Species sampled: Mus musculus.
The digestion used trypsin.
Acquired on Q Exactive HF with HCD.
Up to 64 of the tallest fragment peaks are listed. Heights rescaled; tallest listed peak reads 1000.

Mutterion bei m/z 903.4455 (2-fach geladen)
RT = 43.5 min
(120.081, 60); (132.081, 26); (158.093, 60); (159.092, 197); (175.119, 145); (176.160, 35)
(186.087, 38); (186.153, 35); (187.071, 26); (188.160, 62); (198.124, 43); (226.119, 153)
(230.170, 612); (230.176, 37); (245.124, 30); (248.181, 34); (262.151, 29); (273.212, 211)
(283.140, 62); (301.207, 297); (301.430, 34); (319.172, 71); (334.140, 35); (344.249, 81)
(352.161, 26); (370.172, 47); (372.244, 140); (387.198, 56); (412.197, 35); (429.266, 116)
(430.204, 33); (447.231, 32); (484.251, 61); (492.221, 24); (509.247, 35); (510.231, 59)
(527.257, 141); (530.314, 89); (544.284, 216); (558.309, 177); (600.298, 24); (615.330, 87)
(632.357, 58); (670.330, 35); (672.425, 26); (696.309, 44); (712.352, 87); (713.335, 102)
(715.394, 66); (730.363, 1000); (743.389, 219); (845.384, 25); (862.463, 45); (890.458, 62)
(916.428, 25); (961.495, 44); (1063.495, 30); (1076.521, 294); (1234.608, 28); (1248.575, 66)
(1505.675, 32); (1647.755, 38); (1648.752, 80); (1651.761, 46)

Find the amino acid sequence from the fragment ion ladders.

For precursor m/z 903.4455 and charge 2+: neutral mass 1804.876 Da.

With water plus a proton (19.018) as the starting point, the y ladder from the C-terminus reads:
y1 175.119: +156.101 = R
y2 262.151: +87.032 = S
y3 319.172: +57.021 = G
y4 447.231: +128.059 = Q
y5 544.284: +97.053 = P
y6 730.363: +186.079 = W
y7 845.384: +115.021 = D
y8 916.428: +71.044 = A
y9 1063.495: +147.067 = F
y11 1248.575: +185.080 = a gap that may be A + N, or G + Q (this step gives no order)
y 1505.675: +257.100 = a gap that may be A + W, or C(+57.02) + P, or E + Q (this step gives no order)
Delta (MH+ - last y): 300.21 = A with the terminal +229.16

The b ions, taken from the N-terminus, build up from a proton (1.007):
b1 301.207: +300.200 = A with the terminal +229.16
b2 372.244: +71.037 = A
b3 429.266: +57.022 = G
b4 558.309: +129.043 = E
b5 615.330: +57.021 = G
b6 743.389: +128.059 = Q
b7 890.458: +147.069 = F
b8 961.495: +71.037 = A
b9 1076.521: +115.026 = D

Matched to [+229.1629]-AAGEGQFADWPQGSR, 1804.870 Da calc.

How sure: firm
Fragment ions: Imm-F 120.081, y1-NH3 158.093, Imm-W 159.092, y1 175.119, int(GQ) 186.087, int(GE) 187.071, int(PQ-CO) 198.124, int(PQ) 226.119, intact tag 230.170, y2-NH3 245.124, y2 262.151, a1 273.212, int(PQG) 283.140, b1 301.207, y3 319.172, int(FAD) 334.140, a2 344.249, int(PQGS) 370.172, b2 372.244, int(WPQ) 412.197, b3 429.266, y4-NH3 430.204, y4 447.231, y5-NH3 527.257, a4 530.314, y5 544.284, b4 558.309, b5 615.330, y6-H2O 712.352, y6-NH3 713.335, a6 715.394, y6 730.363, b6 743.389, y7 845.384, a7 862.463, b7 890.458, y8 916.428, b8 961.495, y9 1063.495, b9 1076.521, y11 1248.575, y14 1505.675